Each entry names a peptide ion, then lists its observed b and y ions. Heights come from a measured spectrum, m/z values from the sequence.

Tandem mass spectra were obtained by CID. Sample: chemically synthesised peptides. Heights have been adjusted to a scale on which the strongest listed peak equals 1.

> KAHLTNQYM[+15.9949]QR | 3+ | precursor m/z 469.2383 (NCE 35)
- 175.1190;0.033 = y1
- 200.1394;0.033 = b2
- 225.6101;0.033 = y3^2
- 276.1686;0.083 = b5^2
- 303.1775;0.217 = y2
- 307.1418;0.250 = y4^2
- 333.1901;0.183 = b6^2
- 337.1983;0.117 = b3
- 371.1711;0.217 = y5^2
- 397.2194;0.483 = b7^2
- 428.1925;0.317 = y6^2
- 450.2823;0.917 = b4
- 478.7164;0.267 = y7^2
- 535.2584;0.150 = y8^2
- 551.3300;0.150 = b5
- 552.2687;0.167 = b9^2
- 603.7878;0.083 = y9^2
- 613.2762;1.000 = y4
- 616.2980;0.050 = b10^2
- 639.3064;0.117 = y10^2
- 665.3729;0.133 = b6
- 741.3348;0.200 = y5
- 793.4315;0.083 = b7
- 855.3777;0.083 = y6

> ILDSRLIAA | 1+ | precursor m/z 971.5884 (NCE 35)
- 342.2024;0.010 = b3
- 585.3355;0.060 = b5
- 630.3933;1.000 = y6
- 698.4196;0.010 = b6
- 745.4203;0.030 = y7
- 811.5036;0.030 = b7
- 882.5407;0.120 = b8

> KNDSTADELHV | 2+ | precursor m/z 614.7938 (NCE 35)
- 243.1452;0.030 = b2
- 255.1452;0.250 = y2
- 358.1721;0.110 = b3
- 368.2292;0.160 = y3
- 445.2041;0.020 = b4
- 497.2718;0.230 = y4
- 546.2518;0.050 = b5
- 550.7463;0.020 = y10^2
- 556.2543;1.000 = b10^2
- 683.3359;0.120 = y6
- 732.3159;0.330 = b7
- 784.3835;0.120 = y7
- 861.3585;0.250 = b8
- 871.4156;0.260 = y8
- 974.4425;0.800 = b9
- 986.4425;0.210 = y9
- 1100.4855;0.560 = y10
- 1111.5015;0.030 = b10

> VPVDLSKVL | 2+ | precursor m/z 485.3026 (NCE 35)
- 197.1284;0.100 = b2
- 231.1703;0.070 = y2
- 296.1969;0.040 = b3
- 359.2653;0.020 = y3
- 370.2211;0.080 = b7^2
- 387.2420;0.030 = y7^2
- 411.2238;0.280 = b4
- 419.7553;0.170 = b8^2
- 435.7684;1.000 = y8^2
- 446.2973;0.070 = y4
- 524.3079;0.040 = b5
- 559.3813;0.070 = y5
- 611.3399;0.020 = b6
- 674.4083;0.160 = y6
- 739.4349;0.210 = b7
- 773.4767;0.180 = y7
- 838.5033;0.100 = b8
- 870.5295;0.060 = y8

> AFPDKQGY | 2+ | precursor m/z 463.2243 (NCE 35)
- 182.0812;0.010 = y1
- 219.1128;0.120 = b2
- 354.1716;1.000 = y6^2
- 707.3359;0.340 = y6
- 744.3675;0.010 = b7

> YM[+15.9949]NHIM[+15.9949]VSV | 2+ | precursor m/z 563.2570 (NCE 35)
- 205.1183;0.160 = y2
- 304.1867;0.060 = y3
- 311.1060;0.020 = b2
- 411.6673;0.090 = b6^2
- 425.1489;0.020 = b3
- 451.2221;0.040 = y4
- 461.2015;0.260 = b7^2
- 481.7253;0.050 = y8^2
- 504.7175;1.000 = b8^2
- 675.2919;0.080 = b5
- 815.4080;0.040 = y7
- 822.3273;0.240 = b6
- 921.3958;0.420 = b7
- 1008.4277;0.050 = b8

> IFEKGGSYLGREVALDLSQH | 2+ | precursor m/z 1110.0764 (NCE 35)
- 371.1674;0.080 = y3
- 390.2024;0.020 = b3
- 484.2514;0.300 = y4
- 518.2973;0.010 = b4
- 575.3188;0.030 = b5
- 599.2784;0.240 = y5
- 632.3402;0.020 = b6
- 712.3624;0.140 = y6
- 719.3723;0.030 = b7
- 754.3988;0.030 = b14^2
- 783.3995;0.270 = y7
- 810.9409;0.120 = b15^2
- 822.9207;0.020 = y15^2
- 851.4314;0.110 = y16^2
- 868.4543;0.290 = b16^2
- 882.4356;0.160 = b8
- 915.4789;0.430 = y17^2
- 924.9963;0.110 = b17^2
- 968.5124;0.160 = b18^2
- 980.0002;0.140 = y18^2
- 995.5197;0.090 = b9
- 1011.5106;0.050 = y9
- 1032.5416;1.000 = b19^2
- 1052.5411;0.030 = b10
- 1053.5343;0.090 = y19^2
- 1167.6117;0.040 = y10
- 1208.6422;0.100 = b11
- 1224.6332;0.260 = y11
- 1337.7172;0.250 = y12
- 1436.7533;0.420 = b13
- 1500.7805;0.060 = y13
- 1507.7904;0.320 = b14
- 1587.8125;0.050 = y14
- 1620.8744;0.480 = b15
- 1644.8340;0.070 = y15
- 1701.8555;0.200 = y16
- 1735.9014;0.860 = b16
- 1848.9855;0.290 = b17
- 1936.0175;0.110 = b18

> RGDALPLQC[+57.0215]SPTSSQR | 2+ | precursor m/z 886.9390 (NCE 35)
- 329.1568;0.357 = b3
- 390.2096;0.024 = y3
- 400.1939;0.107 = b4
- 426.2403;0.012 = b8^2
- 477.2416;0.024 = y4
- 513.2780;0.250 = b5
- 610.3307;0.024 = b6
- 630.8037;0.048 = y11^2
- 648.8219;0.024 = b12^2
- 675.3420;0.095 = y6
- 723.4148;0.107 = b7
- 762.3741;0.083 = y7
- 780.3777;0.036 = y14^2
- 808.8885;0.024 = y15^2
- 851.4734;0.202 = b8
- 922.4047;0.083 = y8
- 1011.5040;0.095 = b9
- 1050.4633;0.060 = y9
- 1098.5360;0.179 = b10
- 1163.5474;0.012 = y10
- 1260.6001;0.417 = y11
- 1296.6365;0.060 = b12
- 1373.6842;0.107 = y12
- 1383.6686;0.071 = b13
- 1444.7213;1.000 = y13
- 1470.7006;0.071 = b14
- 1559.7483;0.060 = y14
- 1598.7592;0.131 = b15
- 1616.7697;0.119 = y15

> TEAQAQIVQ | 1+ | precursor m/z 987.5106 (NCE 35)
- 430.1932;0.030 = b4
- 487.2875;0.060 = y4
- 501.2303;0.050 = b5
- 558.3246;0.050 = y5
- 629.2889;0.110 = b6
- 686.3832;0.050 = y6
- 742.3730;0.810 = b7
- 757.4203;0.070 = y7
- 841.4414;1.000 = b8

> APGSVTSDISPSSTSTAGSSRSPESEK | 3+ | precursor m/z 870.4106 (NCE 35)
- 295.1450;0.020 = y5^2
- 313.1506;0.020 = b4
- 363.1874;0.030 = y3
- 412.2191;0.050 = b5
- 513.2667;0.020 = b6
- 589.2828;0.020 = y5
- 661.8127;0.020 = y13^2
- 676.3148;0.020 = y6
- 712.3366;0.010 = y14^2
- 715.3257;0.060 = b8
- 755.8526;0.020 = y15^2
- 828.4098;0.070 = b9
- 832.4159;0.010 = y7
- 847.8950;0.360 = y17^2
- 891.4110;0.370 = y18^2
- 915.4418;0.030 = b10
- 919.4479;0.010 = y8
- 947.9531;0.330 = y19^2
- 967.4585;0.020 = b21^2
- 1005.4666;0.220 = y20^2
- 1006.4800;0.100 = y9
- 1048.9825;0.400 = y21^2
- 1063.5015;0.040 = y10
- 1099.5266;1.000 = b12
- 1124.0222;0.040 = b24^2
- 1134.5386;0.030 = y11
- 1149.0406;0.240 = y23^2
- 1192.5566;0.070 = y24^2
- 1221.0674;0.250 = y25^2
- 1232.0596;0.020 = b26^2
- 1269.5938;0.010 = y26^2
- 1322.6183;0.010 = y13